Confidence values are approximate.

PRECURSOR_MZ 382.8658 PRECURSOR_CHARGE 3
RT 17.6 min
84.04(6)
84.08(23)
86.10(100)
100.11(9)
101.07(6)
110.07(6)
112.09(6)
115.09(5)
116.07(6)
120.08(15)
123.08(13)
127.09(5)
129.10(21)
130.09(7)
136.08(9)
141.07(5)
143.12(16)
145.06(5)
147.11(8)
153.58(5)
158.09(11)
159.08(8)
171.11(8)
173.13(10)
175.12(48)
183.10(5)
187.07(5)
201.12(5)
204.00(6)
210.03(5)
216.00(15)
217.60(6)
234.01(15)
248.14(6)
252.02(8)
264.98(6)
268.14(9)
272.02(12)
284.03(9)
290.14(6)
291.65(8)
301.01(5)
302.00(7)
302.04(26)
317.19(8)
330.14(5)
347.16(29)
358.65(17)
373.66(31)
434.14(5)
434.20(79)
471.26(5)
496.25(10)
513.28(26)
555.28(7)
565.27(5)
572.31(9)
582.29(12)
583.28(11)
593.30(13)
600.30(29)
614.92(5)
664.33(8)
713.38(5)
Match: QRLDSLSGDR
Certainty: 0.99
Chemical formula: C45H79N17O18
Mass error: -2.9 ppm
Intensity explained: 53%
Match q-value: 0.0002
Protein match: Valine--tRNA ligase (valS, A0A0K2GDE5)
Protein positions: 888-897
Species: Nitrospira moscoviensis
Residues the ladder does not order: Q1-D4
Peak identities:
- 84.04: Imm-Q-17
- 86.10: Imm-L/I
- 101.07: a1
- 112.09: Imm-R-17
- 145.06: internal-SG
- 158.09: y1-17
- 173.13: internal-SL-28
- 175.12: y1
- 201.12: internal-SL
- 217.60: y4^2+
- 248.14: b4-18^2+
- 268.14: b2-17
- 290.14: y2
- 291.65: b5-18^2+
- 330.14: y3-17
- 347.16: y3
- 434.20: y4
- 496.25: b4-17
- 513.28: b4
- 572.31: a5
- 582.29: b5-18
- 583.28: b5-17
- 600.30: b5
- 713.38: b6

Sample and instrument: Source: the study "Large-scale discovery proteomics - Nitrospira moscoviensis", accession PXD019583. Organism: Nitrospira moscoviensis. The digest was prepared with trypsin. The mass spectrometer was Q Exactive.